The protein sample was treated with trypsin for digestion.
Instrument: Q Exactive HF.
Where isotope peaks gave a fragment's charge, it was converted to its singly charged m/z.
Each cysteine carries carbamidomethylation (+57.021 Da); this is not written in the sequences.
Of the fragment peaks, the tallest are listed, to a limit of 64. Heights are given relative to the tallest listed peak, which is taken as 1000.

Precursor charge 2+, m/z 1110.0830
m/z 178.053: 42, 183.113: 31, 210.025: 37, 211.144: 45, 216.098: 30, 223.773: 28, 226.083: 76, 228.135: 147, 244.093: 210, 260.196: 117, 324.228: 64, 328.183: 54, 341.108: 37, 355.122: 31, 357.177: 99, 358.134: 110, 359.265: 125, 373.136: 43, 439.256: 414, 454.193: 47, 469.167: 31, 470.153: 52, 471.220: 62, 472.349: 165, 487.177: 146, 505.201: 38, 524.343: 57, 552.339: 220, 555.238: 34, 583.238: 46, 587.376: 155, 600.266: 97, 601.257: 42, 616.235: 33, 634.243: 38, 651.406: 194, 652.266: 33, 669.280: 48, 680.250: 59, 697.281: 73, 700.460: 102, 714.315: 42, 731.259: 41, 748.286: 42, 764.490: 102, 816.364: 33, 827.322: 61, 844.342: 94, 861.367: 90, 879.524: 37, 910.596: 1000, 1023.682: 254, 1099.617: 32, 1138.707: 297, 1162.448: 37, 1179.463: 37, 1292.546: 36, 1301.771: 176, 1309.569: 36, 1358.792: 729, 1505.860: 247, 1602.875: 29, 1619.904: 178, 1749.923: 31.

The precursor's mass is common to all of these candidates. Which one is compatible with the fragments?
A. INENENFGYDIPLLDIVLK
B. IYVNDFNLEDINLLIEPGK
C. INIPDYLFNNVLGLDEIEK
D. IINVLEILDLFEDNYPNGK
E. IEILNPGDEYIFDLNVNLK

A, peptide INENENFGYDIPLLDIVLK. Matched b and y ion counts: 18 for A, 0 for B, 1 for C, 0 for D and 1 for E.

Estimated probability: 0.99
What each peak is: 211.144 = int IP; 216.098 = int NE-CO; 226.083 = int NE-H2O; 228.135 = b2; 244.093 = int NE; 260.196 = y2; 324.228 = int IPL; 355.122 = int ENE-H2O; 357.177 = b3; 358.134 = int NEN; 359.265 = y3; 373.136 = int ENE; 439.256 = int DIPL; 454.193 = b4-NH3; 471.220 = b4; 472.349 = y4; 487.177 = int NENE; 505.201 = int NENF; 552.339 = int PLLDI; 583.238 = b5-NH3; 587.376 = y5; 600.266 = b5; 651.406 = int PLLDIV; 697.281 = b6-NH3; 700.460 = y6; 844.342 = b7-NH3; 861.367 = b7; 910.596 = y8; 1023.682 = y9; 1138.707 = y10; 1179.463 = b10-NH3; 1292.546 = b11-NH3; 1301.771 = y11; 1309.569 = b11; 1358.792 = y12; 1505.860 = y13; 1602.875 = y14-NH3; 1619.904 = y14